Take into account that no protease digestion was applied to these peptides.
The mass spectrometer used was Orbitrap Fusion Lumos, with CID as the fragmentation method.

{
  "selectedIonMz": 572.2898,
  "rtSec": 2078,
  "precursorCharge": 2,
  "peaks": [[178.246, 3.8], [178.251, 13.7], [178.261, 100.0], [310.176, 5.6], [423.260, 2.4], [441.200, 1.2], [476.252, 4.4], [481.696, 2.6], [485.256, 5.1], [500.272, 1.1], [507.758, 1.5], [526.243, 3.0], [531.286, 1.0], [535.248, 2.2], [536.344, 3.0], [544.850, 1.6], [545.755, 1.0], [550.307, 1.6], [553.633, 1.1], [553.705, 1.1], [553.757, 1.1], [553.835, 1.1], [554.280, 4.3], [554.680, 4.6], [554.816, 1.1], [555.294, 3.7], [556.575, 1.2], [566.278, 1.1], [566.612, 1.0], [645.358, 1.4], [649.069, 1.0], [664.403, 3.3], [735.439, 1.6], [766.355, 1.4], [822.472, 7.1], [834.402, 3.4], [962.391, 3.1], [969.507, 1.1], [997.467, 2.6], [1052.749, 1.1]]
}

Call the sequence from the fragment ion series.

The 2+ precursor ion, m/z 572.2898, has neutral mass 1142.565 Da.

y series, reading in from the C-terminus, initial value water plus a proton (19.018):
y2 310.176: +291.158 = a gap (could be K + Y, in either order)
y3 423.260: +113.084 = L/I
y4 536.344: +113.084 = L/I
y5 664.403: +128.059 = Q
y6 735.439: +71.036 = A
y7 822.472: +87.033 = S
y8 969.507: +147.035 = M(+15.99)
What remains between the final y ion and the whole peptide (MH+)? 174.07 = a gap (could be A + C, or S + S, in either order)

Reading the b ions from the N-terminus, with a proton (1.007) as the start:
b 834.402: +833.395 = residues left unassigned
b 997.467: +163.065 = Y
From the final b ion to the whole peptide (MH+ minus water): 128.09 = K

Putting the steps together: <174.07>M(ox)SAQLLYK. This is not a full sequence. Mass does not tell L from I, so L stands for either.

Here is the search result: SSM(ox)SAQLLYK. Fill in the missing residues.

- SS: calculated 174.064, observed 174.07
The whole peptide comes to 1142.564 Da, against 1142.565 measured.

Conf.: secure, 99%
Labelled peaks:
822.472: y_7
310.176: y_2
485.256: y_8(2+)
476.252: y_8-18(2+)
834.402: b_8
664.403: y_5
536.344: y_4
997.467: b_9
423.260: y_3
735.439: y_6
969.507: y_8